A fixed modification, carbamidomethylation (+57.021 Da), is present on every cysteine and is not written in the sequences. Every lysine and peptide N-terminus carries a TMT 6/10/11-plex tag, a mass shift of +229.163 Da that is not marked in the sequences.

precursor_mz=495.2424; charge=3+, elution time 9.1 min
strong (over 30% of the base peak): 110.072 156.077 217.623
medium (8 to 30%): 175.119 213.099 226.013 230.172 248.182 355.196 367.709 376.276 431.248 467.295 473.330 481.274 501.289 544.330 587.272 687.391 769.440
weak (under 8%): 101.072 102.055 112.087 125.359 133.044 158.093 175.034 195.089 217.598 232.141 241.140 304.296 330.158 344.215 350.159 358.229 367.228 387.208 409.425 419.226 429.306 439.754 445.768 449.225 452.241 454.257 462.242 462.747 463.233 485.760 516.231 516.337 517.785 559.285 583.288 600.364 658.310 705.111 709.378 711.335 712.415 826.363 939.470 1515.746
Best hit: NHLDQMM(+15.99)HGR (more likely than not); alternatively NHLDQM(+15.99)MHGR (less likely)
Protein match: Schlafen family member 5 (Slfn5, A0A096MK60)
Location: 140-149
Organism: Rattus norvegicus
Peaks accounted for under the best match:
- 110.072: imm(H)
- 481.274: b2
- 175.119: y1
- 230.172: intact tag
- 355.196: b4(2+)
- 826.363: y7-CH4SO
- 709.378: b4
- 344.215: b1
- 711.335: y6-CH4SO
- 452.241: y4-CH4SO
- 112.087: imm(R-NH3)
- 101.072: imm(Q)
- 158.093: y1-NH3
- 419.226: b5(2+)
- 241.140: b2(2+)
- 516.231: y4
- 232.141: y2

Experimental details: The sample was prepared from Rattus norvegicus. The sample: material: adenohypophysis; multiplexed conditions: negative control and GnRH (gonadorelin) treated. Protease: trypsin. Fragment spectra were generated by HCD and measured on Q Exactive HF.